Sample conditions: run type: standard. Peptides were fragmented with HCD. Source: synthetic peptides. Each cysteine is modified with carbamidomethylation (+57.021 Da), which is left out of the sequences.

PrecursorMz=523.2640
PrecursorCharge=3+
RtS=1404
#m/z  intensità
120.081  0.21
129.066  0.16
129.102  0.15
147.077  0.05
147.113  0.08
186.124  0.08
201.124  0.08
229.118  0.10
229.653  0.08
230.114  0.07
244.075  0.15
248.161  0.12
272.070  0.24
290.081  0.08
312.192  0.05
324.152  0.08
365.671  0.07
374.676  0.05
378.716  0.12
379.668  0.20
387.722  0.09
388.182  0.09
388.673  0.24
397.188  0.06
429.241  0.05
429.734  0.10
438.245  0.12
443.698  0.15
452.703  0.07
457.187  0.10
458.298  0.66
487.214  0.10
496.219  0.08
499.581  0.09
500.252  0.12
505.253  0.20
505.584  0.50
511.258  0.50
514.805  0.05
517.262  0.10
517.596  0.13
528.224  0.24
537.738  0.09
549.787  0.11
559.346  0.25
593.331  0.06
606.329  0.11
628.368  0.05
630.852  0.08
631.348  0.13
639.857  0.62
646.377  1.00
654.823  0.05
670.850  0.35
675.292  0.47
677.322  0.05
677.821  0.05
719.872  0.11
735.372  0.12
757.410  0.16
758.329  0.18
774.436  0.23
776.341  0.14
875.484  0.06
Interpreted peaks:
y1: 147.113
y2: 248.161
y4: 458.298
y4(2+): 229.653
y5: 559.346
y6: 646.377
y7: 774.436
y7(2+): 387.722
y8: 875.484
y8(2+): 438.245
y12(2+): 639.857
y13(2+): 719.872
b2: 290.081
y1-H2O: 129.102
y6-H2O: 628.368
y7-NH3: 757.410
y7-H2O(2+): 378.716
y8-H2O(2+): 429.241
y8-NH3(2+): 429.734
y12-H2O(2+): 630.852
y12-NH3(2+): 631.348
b2-H2O: 272.070
b4-H2O: 457.187
b5-H2O: 528.224
b6-H2O: 675.292
b7-H2O: 776.341
b7-H2O(2+): 388.673
b8-H2O(2+): 452.703
b9-H2O(2+): 496.219
prec-H2O(3+): 517.262
internal GK: 186.124
internal TQ: 230.114
internal TPL: 312.192
F immonium: 120.081
prec-H2O(3+) isotope: 517.596
Peptide: ECGKAFTQSTPLTK, probability 0.99
Monoisotopic mass: 1566.7712 Da
Explained intensity: 62%
Residues whose order the peaks leave open: G3-F6, P11-L12